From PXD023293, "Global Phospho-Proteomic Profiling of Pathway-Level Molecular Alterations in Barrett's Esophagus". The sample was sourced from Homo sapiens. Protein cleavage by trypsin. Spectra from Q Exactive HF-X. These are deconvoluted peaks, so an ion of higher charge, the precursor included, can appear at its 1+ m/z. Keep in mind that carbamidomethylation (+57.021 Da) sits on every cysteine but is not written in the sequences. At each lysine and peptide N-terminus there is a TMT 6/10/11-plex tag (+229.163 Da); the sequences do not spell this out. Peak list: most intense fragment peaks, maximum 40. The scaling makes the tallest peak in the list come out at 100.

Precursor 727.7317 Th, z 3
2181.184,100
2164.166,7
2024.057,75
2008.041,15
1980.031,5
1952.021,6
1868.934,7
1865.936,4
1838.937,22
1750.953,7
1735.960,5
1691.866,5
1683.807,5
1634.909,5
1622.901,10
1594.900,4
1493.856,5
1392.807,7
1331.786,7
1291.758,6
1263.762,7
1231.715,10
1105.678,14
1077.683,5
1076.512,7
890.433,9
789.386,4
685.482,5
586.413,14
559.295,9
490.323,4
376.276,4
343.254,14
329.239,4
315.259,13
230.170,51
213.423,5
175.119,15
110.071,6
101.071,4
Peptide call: IFGSNKWTTEQQQR
Probability: 99%
Mods: only the fixed ones
Formula: C91[13C]8H155N25[15N]2O28
Calculated mass: 2180.1744 Da
Precursor mass error: -0.5 ppm
Matched intensity: 63%
Cleavages seen: 9 of 13
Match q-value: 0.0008
Protein: ADP-ribosylation factor-like protein 6-interacting protein 1 (ARL6IP1, Q15041)
Location: 91-104
Precursor neutral mass: 2180.173 Da
Order not fixed by the main ion series: G3-K6
Labelled peaks: 101.071 immonium Q, 175.119 y1, 230.170 tag ion, 315.259 a1, 343.254 b1, 490.323 b2, 559.295 y4, 789.386 y6, 890.433 y7, 1076.512 y8, 1077.683 a6, 1105.678 b6, 1263.762 a7, 1291.758 b7, 1392.807 b8, 1493.856 b9, 1594.900 a10, 1622.901 b10, 1691.866 y12, 1750.953 b11, 1838.937 y13, 2181.184 parent